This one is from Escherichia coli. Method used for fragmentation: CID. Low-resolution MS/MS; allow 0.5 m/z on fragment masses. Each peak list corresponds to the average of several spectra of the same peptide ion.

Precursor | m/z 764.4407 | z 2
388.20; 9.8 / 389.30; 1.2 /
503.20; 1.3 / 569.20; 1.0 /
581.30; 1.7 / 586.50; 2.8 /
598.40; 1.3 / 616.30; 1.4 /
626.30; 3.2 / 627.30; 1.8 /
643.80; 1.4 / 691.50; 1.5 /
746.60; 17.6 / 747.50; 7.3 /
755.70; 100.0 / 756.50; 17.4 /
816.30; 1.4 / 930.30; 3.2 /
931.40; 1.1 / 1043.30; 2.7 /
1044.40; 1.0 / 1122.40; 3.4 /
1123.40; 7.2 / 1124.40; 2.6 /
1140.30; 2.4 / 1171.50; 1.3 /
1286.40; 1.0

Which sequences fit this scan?
QLDKLNSLLDGALK
Chance of being right: 0.99

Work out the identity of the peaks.
388.20 y4
389.30 y4 iso1
503.20 y5
586.50 y11++
616.30 y6
755.70 precursor-H2O++
930.30 y9
931.40 y9 iso1
1043.30 y10
1044.40 y10 iso1
1122.40 b10-H2O
1123.40 b10-NH3
1124.40 b10-NH3 iso1
1140.30 b10

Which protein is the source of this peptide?
Uncharacterized protein YggE (yggE, P0ADS6), residues 121 to 134.

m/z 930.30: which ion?
m/z 930.30 = y9; the last 9 residues (NSLLDGALK), charge 1+.

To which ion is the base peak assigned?
For m/z 755.70, the assignment is precursor-H2O++: the whole peptide after loss of water.

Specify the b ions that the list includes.
b10.